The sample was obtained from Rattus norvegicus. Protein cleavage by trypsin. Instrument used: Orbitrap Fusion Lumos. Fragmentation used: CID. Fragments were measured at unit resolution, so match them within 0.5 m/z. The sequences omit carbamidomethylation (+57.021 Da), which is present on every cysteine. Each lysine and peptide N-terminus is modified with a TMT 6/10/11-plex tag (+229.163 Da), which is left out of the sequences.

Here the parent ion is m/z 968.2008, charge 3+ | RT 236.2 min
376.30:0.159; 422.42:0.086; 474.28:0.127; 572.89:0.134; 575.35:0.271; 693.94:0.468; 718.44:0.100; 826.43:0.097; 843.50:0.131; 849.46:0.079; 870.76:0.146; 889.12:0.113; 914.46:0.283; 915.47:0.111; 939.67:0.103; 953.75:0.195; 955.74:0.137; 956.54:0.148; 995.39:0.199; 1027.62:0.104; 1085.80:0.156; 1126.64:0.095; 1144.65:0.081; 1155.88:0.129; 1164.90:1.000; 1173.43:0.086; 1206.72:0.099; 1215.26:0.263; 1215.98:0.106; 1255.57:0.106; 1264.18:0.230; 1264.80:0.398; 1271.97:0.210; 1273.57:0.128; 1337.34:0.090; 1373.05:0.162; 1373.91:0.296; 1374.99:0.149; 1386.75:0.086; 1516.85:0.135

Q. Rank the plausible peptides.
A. MLTPLELVQFDIETAEPVRDK - almost certain

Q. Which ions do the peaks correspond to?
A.
376.30 → y1
422.42 → y5++
474.28 → b2
572.89 → y8++
575.35 → b3
693.94 → y10++
826.43 → y5-NH3
843.50 → y5
889.12 → y13++
914.46 → b6
915.47 → b6 isotope
995.39 → y15++
1027.62 → b7
1126.64 → b8
1144.65 → y8
1164.90 → y18++
1215.26 → y19++
1264.18 → b20++
1271.97 → y20++
1273.57 → y9
1386.75 → y10
1516.85 → b11

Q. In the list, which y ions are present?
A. y1, y5, y8, y9, y10, y13, y15, y18, y19 and y20.

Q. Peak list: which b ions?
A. b2, b3, b6, b7, b8, b11 and b20.

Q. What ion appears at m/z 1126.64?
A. The ion b8 gives the peak at m/z 1126.64; it corresponds to the first 8 residues (MLTPLELV), charge 1+.